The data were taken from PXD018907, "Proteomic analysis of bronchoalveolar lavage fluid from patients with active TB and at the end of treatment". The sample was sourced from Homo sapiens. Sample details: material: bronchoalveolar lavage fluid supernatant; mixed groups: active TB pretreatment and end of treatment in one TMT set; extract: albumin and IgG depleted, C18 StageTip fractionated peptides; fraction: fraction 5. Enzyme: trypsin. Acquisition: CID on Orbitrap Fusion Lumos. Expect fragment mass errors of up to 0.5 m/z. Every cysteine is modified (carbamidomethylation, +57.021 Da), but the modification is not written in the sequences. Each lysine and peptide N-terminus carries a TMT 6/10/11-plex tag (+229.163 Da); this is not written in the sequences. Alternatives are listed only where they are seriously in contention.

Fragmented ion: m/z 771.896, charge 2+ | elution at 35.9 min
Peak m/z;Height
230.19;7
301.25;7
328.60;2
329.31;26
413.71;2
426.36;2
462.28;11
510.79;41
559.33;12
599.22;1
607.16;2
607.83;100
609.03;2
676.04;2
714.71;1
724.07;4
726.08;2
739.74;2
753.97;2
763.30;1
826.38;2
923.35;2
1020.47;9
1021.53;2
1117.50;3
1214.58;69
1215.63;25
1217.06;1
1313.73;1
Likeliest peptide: VPPPPPCCHPR
Estimated confidence: very strong
Close rivals: none in contention
Formula: C65[13C]4H108N19[15N]O16S2; Calculated monoisotopic mass: 1541.7798 Da; Explained intensity: 90%; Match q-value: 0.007; Measured neutral mass: 1541.777 Da; Order taken from the database: P6-R11
Assigned peaks: y6++ = 413.71, y7++ = 462.28, y8 = 1020.47, y8++ = 510.79, y9 = 1117.50, y9++ = 559.33, y10 = 1214.58, y10++ = 607.83, b1 = 329.31, b2 = 426.36, a1 = 301.25, y8 M+1 = 1021.53, y10 M+1 = 1215.63